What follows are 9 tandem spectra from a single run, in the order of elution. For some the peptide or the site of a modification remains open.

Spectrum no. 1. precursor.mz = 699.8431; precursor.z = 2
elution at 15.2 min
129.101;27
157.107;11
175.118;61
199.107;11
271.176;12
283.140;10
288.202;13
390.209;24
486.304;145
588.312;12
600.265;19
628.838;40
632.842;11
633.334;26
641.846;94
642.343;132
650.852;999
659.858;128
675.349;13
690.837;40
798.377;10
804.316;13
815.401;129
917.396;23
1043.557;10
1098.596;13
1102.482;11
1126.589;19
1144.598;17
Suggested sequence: RTATSASAS(+79.97)PTLR [highly likely]
Bond coverage: 5 of 12; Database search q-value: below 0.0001
Ion assignments:
175.12,y1
288.20,y2
486.30,y4
588.31,b6
675.35,b7
157.11,y1-H2O
271.18,y2-NH3
1043.56,y11-H3PO4
1144.60,y12-H3PO4
815.40,b9-H3PO4
1126.59,b12-H3PO4
650.85,precursor-H3PO4++
690.84,precursor-H2O++
199.11,internal-PT

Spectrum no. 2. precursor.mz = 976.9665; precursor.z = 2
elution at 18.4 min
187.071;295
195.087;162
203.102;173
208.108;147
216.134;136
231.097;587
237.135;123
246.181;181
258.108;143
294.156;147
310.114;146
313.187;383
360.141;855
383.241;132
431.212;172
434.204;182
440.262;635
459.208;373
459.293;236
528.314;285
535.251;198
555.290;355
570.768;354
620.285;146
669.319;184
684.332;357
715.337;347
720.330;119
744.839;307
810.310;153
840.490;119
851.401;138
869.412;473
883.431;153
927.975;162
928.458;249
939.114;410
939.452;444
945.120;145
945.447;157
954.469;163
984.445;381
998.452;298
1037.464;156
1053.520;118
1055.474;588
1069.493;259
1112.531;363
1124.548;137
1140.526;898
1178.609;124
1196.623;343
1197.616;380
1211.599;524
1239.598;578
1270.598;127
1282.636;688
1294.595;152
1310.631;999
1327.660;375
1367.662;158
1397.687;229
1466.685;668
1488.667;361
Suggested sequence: TEEVLSPDGSPSKS(+79.97)PSKK [more likely than not]
Ion assignments:
459.29,y4
1294.60,y12
231.10,b2
360.14,b3
459.21,b4
1327.66,b13
528.31,y5-H3PO4
840.49,y8-H3PO4
1196.62,y12-H3PO4
1310.63,b13-NH3
203.10,a2
431.21,a4
927.98,precursor-H3PO4++
313.19,internal-PSK
1197.62,y12-H3PO4 isotope

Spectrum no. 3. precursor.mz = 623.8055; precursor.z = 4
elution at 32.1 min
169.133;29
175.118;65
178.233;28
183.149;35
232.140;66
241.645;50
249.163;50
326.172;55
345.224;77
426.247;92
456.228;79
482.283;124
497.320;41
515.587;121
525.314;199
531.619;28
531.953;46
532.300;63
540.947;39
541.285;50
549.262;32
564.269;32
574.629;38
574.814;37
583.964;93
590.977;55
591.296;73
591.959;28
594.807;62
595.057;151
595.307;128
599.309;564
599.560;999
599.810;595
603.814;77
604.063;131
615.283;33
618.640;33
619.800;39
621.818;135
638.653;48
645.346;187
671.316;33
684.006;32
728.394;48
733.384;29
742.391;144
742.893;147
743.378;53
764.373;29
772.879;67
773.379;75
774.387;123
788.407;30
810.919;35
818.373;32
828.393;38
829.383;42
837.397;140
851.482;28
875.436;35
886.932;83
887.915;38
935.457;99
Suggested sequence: RTVS(+79.97)VPVEGRPHGEHEYHLGR [about even]; alternatively RT(+79.97)VSVPVEGRPHGEHEYHLGR [less likely]
These differ only in where the modification sits.
Ion assignments for the leading candidate:
175.12,y1
232.14,y2
345.22,y3
482.28,y4
241.65,y4++
645.35,y5
774.39,y6
456.23,y7++
549.26,y9++
772.88,y13++
515.59,y13+++
837.40,y14++
886.93,y15++
935.46,y16++
828.39,y14-H2O++
426.25,b4-H3PO4
525.31,b5-H3PO4
532.30,b10-H3PO4++
742.39,b14-H3PO4++
810.92,b15-H3PO4++
875.44,b16-H3PO4++
599.31,precursor-H3PO4++++
326.17,internal-PVE
599.56,precursor-H3PO4++++ isotope
599.81,precursor-H3PO4++++ 2nd isotope
742.89,b14-H3PO4++ isotope
773.38,y13++ isotope

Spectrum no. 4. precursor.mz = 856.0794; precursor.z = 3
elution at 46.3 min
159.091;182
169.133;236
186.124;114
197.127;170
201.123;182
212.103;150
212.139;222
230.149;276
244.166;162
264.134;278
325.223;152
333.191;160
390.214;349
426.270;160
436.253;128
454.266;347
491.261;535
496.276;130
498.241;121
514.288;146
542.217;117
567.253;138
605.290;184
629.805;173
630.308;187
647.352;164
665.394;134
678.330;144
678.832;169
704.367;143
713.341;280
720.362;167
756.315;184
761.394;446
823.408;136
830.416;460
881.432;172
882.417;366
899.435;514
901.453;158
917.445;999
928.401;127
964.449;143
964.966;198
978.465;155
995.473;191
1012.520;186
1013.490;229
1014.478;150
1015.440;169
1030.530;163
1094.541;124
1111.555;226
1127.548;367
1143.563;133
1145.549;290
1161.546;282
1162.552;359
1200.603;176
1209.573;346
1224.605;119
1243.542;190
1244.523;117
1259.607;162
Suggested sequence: KTPVKEPNSENVDISS(+79.97)GGGVTGWK [highly likely]
Bond coverage: 10 of 23; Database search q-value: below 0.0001
Ion assignments:
333.19,y2
390.21,y3
491.26,y4
647.35,y6
704.37,y7
761.39,y8
928.40,y9
1243.54,y12
230.15,b2
426.27,b4
830.42,y9-H3PO4
917.45,y10-H3PO4
1030.53,y11-H3PO4
1145.55,y12-H3PO4
212.14,b2-H2O
665.39,b6-H2O
823.41,precursor-H3PO4+++
325.22,internal-PVK
454.27,internal-PVKE
542.22,internal-PNSEN
159.09,W immonium

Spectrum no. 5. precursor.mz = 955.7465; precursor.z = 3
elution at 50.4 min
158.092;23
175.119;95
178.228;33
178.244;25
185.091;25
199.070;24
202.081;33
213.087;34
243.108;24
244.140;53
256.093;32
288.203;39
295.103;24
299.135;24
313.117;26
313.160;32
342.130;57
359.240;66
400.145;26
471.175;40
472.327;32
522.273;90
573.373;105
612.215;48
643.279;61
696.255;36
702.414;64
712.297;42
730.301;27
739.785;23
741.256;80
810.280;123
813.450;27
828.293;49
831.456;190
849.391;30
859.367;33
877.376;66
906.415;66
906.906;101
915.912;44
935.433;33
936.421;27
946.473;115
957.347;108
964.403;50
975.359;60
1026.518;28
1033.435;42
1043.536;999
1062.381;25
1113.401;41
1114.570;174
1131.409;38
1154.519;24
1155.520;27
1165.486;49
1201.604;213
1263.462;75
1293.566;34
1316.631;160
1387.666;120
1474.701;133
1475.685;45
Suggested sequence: RSS(+79.97)SNESFSSNQSADSAPDEETLALR [about even]; alternatively RSSS(+79.97)NESFSSNQSADSAPDEETLALR [less likely]; alternatively RS(+79.97)SSNESFSSNQSADSAPDEETLALR [less likely]
These differ only in where the modification sits.
Ion assignments for the leading candidate:
175.12,y1
288.20,y2
359.24,y3
472.33,y4
573.37,y5
702.41,y6
831.46,y7
946.47,y8
1043.54,y9
522.27,y9++
1114.57,y10
1201.60,y11
1316.63,y12
1387.67,y13
1474.70,y14
244.14,b2
612.22,b5
741.26,b6
828.29,b7
975.36,b8
1062.38,b9
1263.46,b11
739.79,b13++
158.09,y1-NH3
813.45,y7-H2O
1026.52,y9-NH3
313.16,b3-H3PO4
643.28,b6-H3PO4
810.28,b7-H2O
877.38,b8-H3PO4
957.35,b8-H2O
964.40,b9-H3PO4
1131.41,b10-H2O
1165.49,b11-H3PO4
185.09,internal-PD-CO
202.08,internal-SN
213.09,internal-PD
243.11,internal-NQ
342.13,internal-PDE
471.18,internal-PDEE

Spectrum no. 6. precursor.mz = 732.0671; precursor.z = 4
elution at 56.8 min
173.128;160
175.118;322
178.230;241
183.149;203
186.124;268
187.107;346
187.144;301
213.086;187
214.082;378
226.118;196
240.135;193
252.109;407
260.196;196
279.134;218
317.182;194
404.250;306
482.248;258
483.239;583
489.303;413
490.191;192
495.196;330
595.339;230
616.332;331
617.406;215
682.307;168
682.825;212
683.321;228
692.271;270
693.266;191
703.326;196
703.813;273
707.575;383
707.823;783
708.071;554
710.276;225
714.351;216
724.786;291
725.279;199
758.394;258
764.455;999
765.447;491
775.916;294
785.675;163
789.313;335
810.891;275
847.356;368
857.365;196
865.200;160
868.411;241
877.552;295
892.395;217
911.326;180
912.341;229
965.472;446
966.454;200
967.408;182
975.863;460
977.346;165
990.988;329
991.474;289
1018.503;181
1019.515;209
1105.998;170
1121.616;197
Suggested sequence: HNQDSQHC(+57.02)SLS(+79.97)GDEEDELFKGATLK [highly likely]; alternatively HNQDSQHC(+57.02)S(+79.97)LSGDEEDELFKGATLK [less likely]
These differ only in where the modification sits.
Bond coverage: 10 of 24
Ion assignments for the leading candidate:
260.20,y2
489.30,y5
617.41,y6
764.46,y7
877.55,y8
1121.62,y10
252.11,b2
495.20,b4
710.28,b6
847.36,b7
810.89,y15-H3PO4++
692.27,b6-H2O
693.27,b6-NH3
724.79,b13-H3PO4++
789.31,b14-H3PO4++
911.33,b16-H3PO4++
975.86,b17-H3PO4++
707.58,precursor-H3PO4++++
707.82,precursor-H3PO4++++ isotope
708.07,precursor-H3PO4++++ 2nd isotope

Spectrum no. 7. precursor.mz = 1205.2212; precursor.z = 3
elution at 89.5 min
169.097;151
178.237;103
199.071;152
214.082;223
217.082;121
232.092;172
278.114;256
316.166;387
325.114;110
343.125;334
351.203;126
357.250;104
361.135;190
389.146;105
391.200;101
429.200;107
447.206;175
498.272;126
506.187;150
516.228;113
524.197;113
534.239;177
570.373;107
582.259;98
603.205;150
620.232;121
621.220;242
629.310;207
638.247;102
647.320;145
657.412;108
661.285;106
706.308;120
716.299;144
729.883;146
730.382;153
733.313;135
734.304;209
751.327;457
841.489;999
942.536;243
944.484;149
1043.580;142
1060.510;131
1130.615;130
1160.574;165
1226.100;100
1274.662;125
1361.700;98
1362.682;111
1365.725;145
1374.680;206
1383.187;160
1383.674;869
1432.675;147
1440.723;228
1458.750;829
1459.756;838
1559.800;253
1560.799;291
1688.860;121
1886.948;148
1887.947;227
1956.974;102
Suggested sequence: SGSEYNLPAFMSLYS(+79.97)PTETPSGSSTTPSSGRPLK [more likely than not]; alternatively SGSEYNLPAFMS(+79.97)LYSPTETPSGSSTTPSSGRPLK [less likely]
These differ only in where the modification sits.
Ion assignments for the leading candidate:
357.25,y3
570.37,y5
657.41,y6
841.49,y8
942.54,y9
1043.58,y10
1130.62,y11
1274.66,y13
1361.70,y14
1458.75,y15
729.88,y15++
1559.80,y16
1688.86,y17
1886.95,y19
232.09,b3
361.14,b4
524.20,b5
638.25,b6
751.33,b7
1383.19,y27-H3PO4++
214.08,b3-H2O
343.13,b4-H2O
506.19,b5-H2O
620.23,b6-H2O
621.22,b6-NH3
733.31,b7-H2O
734.30,b7-NH3
169.10,internal-PA
199.07,internal-SE-H2O
217.08,internal-SE
278.11,internal-YN
316.17,internal-PAF
391.20,internal-YNL
429.20,internal-PTET
447.21,internal-PAFM
534.24,internal-PAFMS
647.32,internal-PAFMSL
730.38,y15++ isotope
1459.76,y15 isotope
1560.80,y16 isotope
1887.95,y19 isotope

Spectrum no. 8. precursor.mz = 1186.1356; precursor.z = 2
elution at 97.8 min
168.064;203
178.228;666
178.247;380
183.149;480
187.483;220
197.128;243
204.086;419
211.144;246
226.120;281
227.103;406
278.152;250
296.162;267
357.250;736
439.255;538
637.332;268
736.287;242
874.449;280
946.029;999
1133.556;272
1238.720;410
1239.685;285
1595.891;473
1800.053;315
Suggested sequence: VIST(+79.97)PPTPIFPISDDIGAIPIK [about even]; alternatively VIS(+79.97)TPPTPIFPISDDIGAIPIK [less likely]
These differ only in where the modification sits.
Ion assignments for the leading candidate:
357.25,y3
1238.72,y12
1595.89,y15
946.03,y18++
1133.56,b10

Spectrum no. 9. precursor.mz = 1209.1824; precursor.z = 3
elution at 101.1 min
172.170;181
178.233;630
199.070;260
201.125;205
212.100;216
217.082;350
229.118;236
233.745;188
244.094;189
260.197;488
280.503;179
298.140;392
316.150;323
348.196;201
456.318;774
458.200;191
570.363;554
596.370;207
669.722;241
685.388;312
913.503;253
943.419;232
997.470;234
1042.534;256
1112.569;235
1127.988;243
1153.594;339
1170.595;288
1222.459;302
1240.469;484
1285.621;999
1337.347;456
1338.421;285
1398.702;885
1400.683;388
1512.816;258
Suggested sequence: TGGGGGAS(+79.97)GS(+79.97)DEDEVSEVESFILDQEDLDNPVLK [less likely]; alternatively TGGGGGASGS(+79.97)DEDEVSEVES(+79.97)FILDQEDLDNPVLK [less likely]; alternatively TGGGGGASGSDEDEVS(+79.97)EVES(+79.97)FILDQEDLDNPVLK [less likely]; alternatively TGGGGGASGS(+79.97)DEDEVS(+79.97)EVESFILDQEDLDNPVLK [less likely]
These differ only in where the modification sits.
Ion assignments for the leading candidate:
260.20,y2
456.32,y4
570.36,y5
685.39,y6
913.50,y8
1042.53,y9
1170.60,y10
1285.62,y11
1398.70,y12
458.20,b7
1337.35,b14
1153.59,y10-NH3
199.07,internal-SE-H2O
201.13,internal-EV-CO
217.08,internal-SE
229.12,internal-EV
244.09,internal-DQ
298.14,internal-EVS-H2O
316.15,internal-EVS

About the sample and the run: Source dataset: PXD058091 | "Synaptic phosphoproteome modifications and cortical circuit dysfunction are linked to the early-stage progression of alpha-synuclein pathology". Sample organism: Mus musculus. Mice were injected in the cortex or striatum with mouse alpha-synuclein preformed fibrils (PFFs) or monomeric alpha-synuclein as control to model early synucleinopathy. Phosphoproteomics of sensorimotor cortex homogenates 3 months post-injection compares PFF- versus monomer-injected animals for each injection site. Peptides were generated by digestion with trypsin. Instrument: Orbitrap Fusion Lumos (fragmentation by HCD).